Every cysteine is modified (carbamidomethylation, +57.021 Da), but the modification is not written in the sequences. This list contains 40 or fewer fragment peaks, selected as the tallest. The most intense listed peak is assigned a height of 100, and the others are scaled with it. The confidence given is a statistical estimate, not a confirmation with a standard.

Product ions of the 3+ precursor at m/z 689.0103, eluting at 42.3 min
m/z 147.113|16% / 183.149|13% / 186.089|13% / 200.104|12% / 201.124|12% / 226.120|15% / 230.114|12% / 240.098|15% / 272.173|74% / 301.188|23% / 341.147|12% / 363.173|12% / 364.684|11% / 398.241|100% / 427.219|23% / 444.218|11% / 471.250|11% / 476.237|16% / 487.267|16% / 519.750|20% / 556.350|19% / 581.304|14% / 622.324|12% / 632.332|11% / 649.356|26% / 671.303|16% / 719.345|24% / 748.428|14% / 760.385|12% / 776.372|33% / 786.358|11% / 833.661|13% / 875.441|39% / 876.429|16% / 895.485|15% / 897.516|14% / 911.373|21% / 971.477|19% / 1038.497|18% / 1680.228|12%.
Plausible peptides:
  RNSFVDGVYGTTCPIPPGK, 90%
Chemical formula: C91H141N25O28S; Monoisotopic mass: 2064.0099 Da; Mass error: -0.4 ppm; Intensity explained: 32%; Cleavages seen: 7 of 18
Fragment ions:
147.113 → y1
301.188 → y3
398.241 → y4
719.345 → b6
776.372 → b7
875.441 → b8
1038.497 → b9

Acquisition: Sample details: organism: Arabidopsis thaliana; strain: Columbia; material: submerged culture medium; genotype: wild type; medium: B5 liquid medium with 1% sucrose; extract: Lys-C/trypsin digest. Proteolysis was carried out with trypsin. Tandem mass spectra were obtained on Q Exactive by means of HCD fragmentation.